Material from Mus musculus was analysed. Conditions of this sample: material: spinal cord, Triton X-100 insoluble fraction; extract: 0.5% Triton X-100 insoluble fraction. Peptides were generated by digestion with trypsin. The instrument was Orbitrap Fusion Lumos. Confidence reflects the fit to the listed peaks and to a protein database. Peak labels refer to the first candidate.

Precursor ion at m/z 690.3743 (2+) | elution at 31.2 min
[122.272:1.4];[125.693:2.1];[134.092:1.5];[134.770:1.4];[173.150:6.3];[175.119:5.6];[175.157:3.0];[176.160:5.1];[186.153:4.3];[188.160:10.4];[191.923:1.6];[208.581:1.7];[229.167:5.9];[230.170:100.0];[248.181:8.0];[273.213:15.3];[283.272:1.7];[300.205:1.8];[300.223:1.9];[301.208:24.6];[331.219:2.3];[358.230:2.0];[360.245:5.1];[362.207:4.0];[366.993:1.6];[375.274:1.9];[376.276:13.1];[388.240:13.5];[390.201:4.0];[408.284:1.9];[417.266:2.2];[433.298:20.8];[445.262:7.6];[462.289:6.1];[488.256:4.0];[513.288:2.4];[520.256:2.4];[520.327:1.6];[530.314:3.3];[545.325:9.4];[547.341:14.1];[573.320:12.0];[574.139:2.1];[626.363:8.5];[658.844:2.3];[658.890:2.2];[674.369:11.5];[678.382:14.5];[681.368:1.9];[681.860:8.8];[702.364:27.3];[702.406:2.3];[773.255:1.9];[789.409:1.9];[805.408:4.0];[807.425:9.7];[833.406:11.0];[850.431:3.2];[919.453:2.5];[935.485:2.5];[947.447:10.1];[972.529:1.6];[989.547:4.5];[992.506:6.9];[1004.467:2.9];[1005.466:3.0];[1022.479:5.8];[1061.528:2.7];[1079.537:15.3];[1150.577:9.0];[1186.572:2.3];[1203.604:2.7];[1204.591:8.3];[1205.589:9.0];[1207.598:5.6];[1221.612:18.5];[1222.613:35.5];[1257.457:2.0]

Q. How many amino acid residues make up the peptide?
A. 9 residues.

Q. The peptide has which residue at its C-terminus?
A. K = lysine.

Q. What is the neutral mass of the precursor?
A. Neutral mass: 1378.734 Da; formula: (m/z − 1.00728) × 2.

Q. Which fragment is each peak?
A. 376.276 is y1+; 433.298 is y2+; 547.341 is y3+; 678.382 is y4+; 807.425 is y5+; 935.485 is y6+; 992.506 is y7+; 1079.537 is y8+; 301.208 is b1+; 388.240 is b2+; 445.262 is b3+; 573.320 is b4+; 702.364 is b5+; 833.406 is b6+; 947.447 is b7+; 1004.467 is b8+; 530.314 is y3-NH3+; 789.409 is y5-H2O+; 1061.528 is y8-H2O+; 273.213 is a1+; 360.245 is a2+; 417.266 is a3+; 545.325 is a4+; 674.369 is a5+; 805.408 is a6+; 919.453 is a7+; 681.368 is precursor-H2O++; 681.860 is precursor-NH3++; 230.170 is whole tag; 1005.466 is b8+ iso1

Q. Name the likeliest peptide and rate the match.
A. (tmt)-ASGQEMNGK(tmt)
Certainty: 0.99

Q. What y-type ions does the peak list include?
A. y1, y2, y3, y4, y5, y6, y7 and y8.